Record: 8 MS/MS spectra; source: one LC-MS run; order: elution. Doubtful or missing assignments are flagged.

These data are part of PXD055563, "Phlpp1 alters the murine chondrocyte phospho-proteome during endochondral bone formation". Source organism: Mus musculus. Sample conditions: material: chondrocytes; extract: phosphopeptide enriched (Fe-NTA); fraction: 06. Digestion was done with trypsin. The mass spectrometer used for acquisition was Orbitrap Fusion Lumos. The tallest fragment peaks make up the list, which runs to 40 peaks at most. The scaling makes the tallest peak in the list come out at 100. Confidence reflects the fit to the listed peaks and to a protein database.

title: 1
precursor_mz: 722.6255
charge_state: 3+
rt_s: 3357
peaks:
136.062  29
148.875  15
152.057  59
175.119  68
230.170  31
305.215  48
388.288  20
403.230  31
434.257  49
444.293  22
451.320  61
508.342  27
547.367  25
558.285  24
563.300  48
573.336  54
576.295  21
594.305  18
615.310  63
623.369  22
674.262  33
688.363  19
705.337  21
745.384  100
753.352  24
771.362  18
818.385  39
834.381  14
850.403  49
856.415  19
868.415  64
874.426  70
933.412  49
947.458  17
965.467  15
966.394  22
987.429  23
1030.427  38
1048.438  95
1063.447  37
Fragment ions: y1 175.119; tag ion 305.215; y3 403.230; b3-H3PO4 576.295; y5 615.310; b4-H3PO4 705.337; y7-H3PO4 771.362; b5-H3PO4 834.381; y8-H3PO4 868.415; y9-H3PO4 965.467; y8 966.394; y9 1063.447
Peptide candidates:
#1 [TMTpro]-SS[Phospho]DEENGPPSS[Phospho]PDLDR (60%)
#2 [TMTpro]-S[Phospho]SDEENGPPSS[Phospho]PDLDR (25%)
#3 [TMTpro]-SS[Phospho]DEENGPPS[Phospho]SPDLDR (5%)
Same sequence; the site is what is uncertain.
Protein match: Proline-rich AKT1 substrate 1 (Akt1s1, Q9D1F4)
Residues: 203-218
Species: Mus musculus

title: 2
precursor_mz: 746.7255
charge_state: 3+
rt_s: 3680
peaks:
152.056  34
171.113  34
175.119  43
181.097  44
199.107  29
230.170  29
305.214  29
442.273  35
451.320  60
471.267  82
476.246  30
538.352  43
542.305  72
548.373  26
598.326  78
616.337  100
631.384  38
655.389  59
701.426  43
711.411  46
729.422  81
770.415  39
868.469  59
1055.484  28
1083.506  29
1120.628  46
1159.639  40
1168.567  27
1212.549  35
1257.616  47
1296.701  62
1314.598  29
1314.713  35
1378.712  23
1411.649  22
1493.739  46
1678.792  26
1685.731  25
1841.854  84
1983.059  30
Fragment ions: tag ion 305.214; y1 451.320; y2 538.352; b3-H2O 631.384; y6 868.469; b6-H2O 1055.484; b8-H3PO4 1159.639; b7-H2O 1168.567; b8 1257.616
Peptide candidates:
#1 [TMTpro]-RSTQES[Phospho]LAIGGTDSK[TMTpro] (40%)
#2 [TMTpro]-RS[Phospho]TQESLAIGGTDSK[TMTpro] (30%)
#3 [TMTpro]-RST[Phospho]QESLAIGGTDSK[TMTpro] (25%)
Same sequence; the site is what is uncertain.
Protein match: Leucine-rich repeat-containing protein 41 (Lrrc41, Q8K1C9)
Residues: 325-339
Species: Mus musculus

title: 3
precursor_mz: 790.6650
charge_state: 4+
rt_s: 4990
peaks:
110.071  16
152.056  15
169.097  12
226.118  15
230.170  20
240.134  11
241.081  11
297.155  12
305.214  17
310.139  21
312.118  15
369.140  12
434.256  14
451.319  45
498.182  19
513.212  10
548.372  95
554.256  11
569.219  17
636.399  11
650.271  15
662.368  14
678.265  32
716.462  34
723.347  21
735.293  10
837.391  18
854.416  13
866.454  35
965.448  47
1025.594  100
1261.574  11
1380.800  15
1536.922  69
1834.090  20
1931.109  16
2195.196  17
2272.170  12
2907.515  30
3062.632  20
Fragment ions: tag ion 305.214; b1 434.256; y1 451.319; y3 636.399; b4 723.347; b5 837.391; b6 965.448; y8 1536.922; y11 1834.090; y14 2195.196
Peptide candidates:
#1 [TMTpro]-ESSDNQPPS[Phospho]PSLPEELK[TMTpro]GQK[TMTpro] (85%)
#2 anything else (15%)
Calculated monoisotopic mass: 3158.6318 Da
Matched intensity: 29%
Protein match: Capping protein-inhibiting regulator of actin dynamics (Cracd, Q5PR69)
Residues: 1068-1087
Species: Mus musculus

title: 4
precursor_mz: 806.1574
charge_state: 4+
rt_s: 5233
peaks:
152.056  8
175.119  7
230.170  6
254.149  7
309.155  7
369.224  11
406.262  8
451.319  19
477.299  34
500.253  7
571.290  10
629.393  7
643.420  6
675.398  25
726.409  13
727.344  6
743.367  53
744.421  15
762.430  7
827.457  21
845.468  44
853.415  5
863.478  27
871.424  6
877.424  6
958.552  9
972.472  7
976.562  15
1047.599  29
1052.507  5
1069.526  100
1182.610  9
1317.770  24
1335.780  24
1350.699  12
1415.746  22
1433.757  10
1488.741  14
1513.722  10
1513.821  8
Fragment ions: y1 175.119; internal PGV 254.149; b1 406.262; b2 477.299; internal PGVVM[Oxidation] 500.253; internal PGVVM[Oxidation]A 571.290; b4 675.398; y7 743.367; b5-H2O 744.421; b5 762.430; b6-H2O 845.468; y8-H2O 853.415; b6 863.478; y8 871.424; b7-H2O 958.552; y9 972.472; b7 976.562; b8 1047.599; y10-NH3 1052.507; y10 1069.526; y11 1182.610; y13 1350.699
Peptide candidates:
#1 [TMTpro]-TAPTSTIAPGVVM[Oxidation]ASS[Phospho]PALPTQPAEEAAR (80%)
#2 [TMTpro]-TAPTSTIAPGVVM[Oxidation]AS[Phospho]SPALPTQPAEEAAR (20%)
Same sequence; the site is what is uncertain.

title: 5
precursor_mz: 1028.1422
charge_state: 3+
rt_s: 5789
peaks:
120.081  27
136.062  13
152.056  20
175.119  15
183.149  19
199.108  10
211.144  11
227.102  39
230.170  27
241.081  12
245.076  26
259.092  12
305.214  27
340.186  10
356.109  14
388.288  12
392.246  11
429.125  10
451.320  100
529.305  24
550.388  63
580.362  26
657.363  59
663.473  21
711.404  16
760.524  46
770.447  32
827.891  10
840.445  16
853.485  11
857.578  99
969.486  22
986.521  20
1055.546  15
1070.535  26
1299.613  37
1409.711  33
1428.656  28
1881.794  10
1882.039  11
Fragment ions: imm. F 120.081; internal PE-CO 199.108; internal PE 227.102; internal EE-H2O 241.081; internal ED 245.076; internal EE 259.092; tag ion 305.214; internal PEI 340.186; b1 392.246; y1 451.320; b2 529.305; y2 580.362; b3 657.363; y3 711.404; b4 770.447; y4 840.445; b5-H2O 853.485; y5 969.486; b6 986.521; b7-H3PO4 1055.546; y6 1070.535; b9-H3PO4 1299.613; y9 1409.711; b10-H3PO4 1428.656; b13-H2O 1881.794
Peptide candidates:
#1 [TMTpro]-SHQLTDS[Phospho]EDEFPEITEEMEK[TMTpro] (98%)
Calculated monoisotopic mass: 3081.4023 Da
Matched intensity: 62%
Protein match: Sentrin-specific protease 1 (Senp1, P59110)
Residues: 406-425
Species: Mus musculus

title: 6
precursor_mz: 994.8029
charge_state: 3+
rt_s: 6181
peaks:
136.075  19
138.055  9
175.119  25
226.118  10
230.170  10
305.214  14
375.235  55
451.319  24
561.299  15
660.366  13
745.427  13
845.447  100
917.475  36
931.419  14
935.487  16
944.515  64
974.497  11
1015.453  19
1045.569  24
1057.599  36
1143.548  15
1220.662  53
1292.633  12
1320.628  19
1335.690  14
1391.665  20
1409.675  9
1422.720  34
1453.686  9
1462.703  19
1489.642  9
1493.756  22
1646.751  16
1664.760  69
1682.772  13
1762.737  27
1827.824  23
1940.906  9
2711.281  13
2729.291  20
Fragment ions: imm. Y 136.075; y1 175.119; tag ion 305.214; y3 375.235; y5 561.299; y6 660.366; b4-H3PO4 745.427; y8 845.447; b6-H3PO4 917.475; y9 944.515; b7-H3PO4 974.497; b6 1015.453; y10 1057.599; y11 1220.662; b10-H3PO4 1320.628; y12 1335.690; b11-H3PO4 1391.665; y13 1422.720; b12-H3PO4 1462.703; b11 1489.642; y14 1493.756; b14-H3PO4 1664.760; b14 1762.737; b15-H3PO4 1827.824; b16-H3PO4 1940.906
Peptide candidates:
#1 [TMTpro]-RQSS[Phospho]GDGVSC[Carbamidomethyl]AASDYLVGQVADSLR (65%)
#2 [TMTpro]-RQS[Phospho]SGDGVSC[Carbamidomethyl]AASDYLVGQVADSLR (35%)
Same sequence; the site is what is uncertain.

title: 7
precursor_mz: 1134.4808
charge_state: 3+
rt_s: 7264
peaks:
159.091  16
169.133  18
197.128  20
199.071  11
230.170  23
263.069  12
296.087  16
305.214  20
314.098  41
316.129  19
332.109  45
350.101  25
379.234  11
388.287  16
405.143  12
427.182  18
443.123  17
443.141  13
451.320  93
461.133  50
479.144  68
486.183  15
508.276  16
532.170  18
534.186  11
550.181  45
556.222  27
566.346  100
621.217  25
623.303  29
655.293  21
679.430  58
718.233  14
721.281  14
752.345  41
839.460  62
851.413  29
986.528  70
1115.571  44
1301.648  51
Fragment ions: imm. W 159.091; internal PV-CO 169.133; internal PV 197.128; b2-H2O 199.071; internal DM[Oxidation] 263.069; tag ion 305.214; b3-H2O 314.098; internal WE 316.129; b3 332.109; internal SDM[Oxidation] 350.101; internal DM[Oxidation]AA 405.143; y1 451.320; b4-H2O 461.133; b4 479.144; b5-CH4SO 486.183; b5-H2O 532.170; b5 550.181; y2 566.346; b6 621.217; y3 679.430; b7-H2O 718.233; internal PVLS[Phospho]ED 721.281; y4 839.460; y5 986.528; y6 1115.571; y7 1301.648
Peptide candidates:
#1 [Acetyl]-SSDM[Oxidation]AADESEAPVLS[Phospho]EDEVWEFC[Carbamidomethyl]LDK[TMTpro] (80%)
#2 [Acetyl]-SSDM[Oxidation]AADES[Phospho]EAPVLSEDEVWEFC[Carbamidomethyl]LDK[TMTpro] (10%)
Same sequence; the site is what is uncertain.
Protein match: E3 ubiquitin-protein ligase NEDD4 (Nedd4, P46935)
Residues: 2-27
Species: Mus musculus

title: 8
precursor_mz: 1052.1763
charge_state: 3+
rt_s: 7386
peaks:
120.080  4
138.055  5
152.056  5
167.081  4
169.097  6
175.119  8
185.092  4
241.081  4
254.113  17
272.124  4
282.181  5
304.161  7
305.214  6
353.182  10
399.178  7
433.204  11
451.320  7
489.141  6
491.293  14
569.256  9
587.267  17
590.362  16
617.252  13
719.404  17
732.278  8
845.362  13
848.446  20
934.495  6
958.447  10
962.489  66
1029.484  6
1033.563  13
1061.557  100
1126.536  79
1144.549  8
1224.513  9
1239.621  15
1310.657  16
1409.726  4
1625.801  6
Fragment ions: internal PS-H2O 167.081; internal PA 169.097; y1 175.119; internal PS 185.092; internal PSS-H2O 254.113; internal PSS 272.124; internal ALP 282.181; y2 304.161; tag ion 305.214; y3 433.204; b1 491.293; internal PSSVTD 587.267; b2 590.362; y5-H3PO4 617.252; b3 719.404; y6-H3PO4 732.278; y7-H3PO4 845.362; b4 848.446; a5 934.495; y8-H3PO4 958.447; b5 962.489; y9-H3PO4 1029.484; a6 1033.563; b6 1061.557; y10-H3PO4 1126.536; y10 1224.513; y11-H3PO4 1239.621; y12-H3PO4 1310.657; y13-H3PO4 1409.726; y15-H3PO4 1625.801
Peptide candidates:
#1 [TMTpro]-WVEENVPSSVTDVALPALLDS[Phospho]DEER (99%)
Calculated monoisotopic mass: 3153.5080 Da
Matched intensity: 89%
Protein match: Transmembrane protein 87A (Tmem87a, Q8BXN9)
Residues: 520-544
Species: Mus musculus